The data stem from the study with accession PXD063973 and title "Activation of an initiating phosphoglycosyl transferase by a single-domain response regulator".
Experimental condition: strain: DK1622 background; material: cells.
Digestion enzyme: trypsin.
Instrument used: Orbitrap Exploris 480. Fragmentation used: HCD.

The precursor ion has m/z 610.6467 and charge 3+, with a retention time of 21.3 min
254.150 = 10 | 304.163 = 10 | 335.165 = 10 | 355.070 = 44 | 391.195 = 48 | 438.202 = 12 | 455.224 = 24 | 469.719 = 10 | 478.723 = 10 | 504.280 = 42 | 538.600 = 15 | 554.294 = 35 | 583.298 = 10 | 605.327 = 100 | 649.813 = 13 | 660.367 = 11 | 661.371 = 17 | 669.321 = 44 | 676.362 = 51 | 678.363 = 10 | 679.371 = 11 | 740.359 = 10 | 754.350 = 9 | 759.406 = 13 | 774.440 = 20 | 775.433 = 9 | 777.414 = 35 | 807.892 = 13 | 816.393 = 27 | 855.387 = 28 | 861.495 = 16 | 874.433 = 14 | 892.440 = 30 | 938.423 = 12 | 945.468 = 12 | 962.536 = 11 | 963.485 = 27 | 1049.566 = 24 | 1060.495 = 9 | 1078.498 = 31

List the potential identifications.
1. VVPVGSNVDADTATLSER - almost certain

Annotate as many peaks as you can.
internal PVG at 254.150, y2+ at 304.163, y3+ at 391.195, internal PVGSN at 455.224, y4+ at 504.280, internal PVGSNV at 554.294, y5+ at 605.327, y6+ at 676.362, y7-H2O+ at 759.406, y7+ at 777.414, y16-NH3++ at 807.892, y16++ at 816.393, y8-H2O+ at 874.433, y8+ at 892.440, y9-H2O+ at 945.468, y9+ at 963.485, y10-H2O+ at 1060.495, y10+ at 1078.498

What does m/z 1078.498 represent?
The annotation at m/z 1078.498 is y10+, which stands for the last 10 residues (DADTATLSER), charge 1+.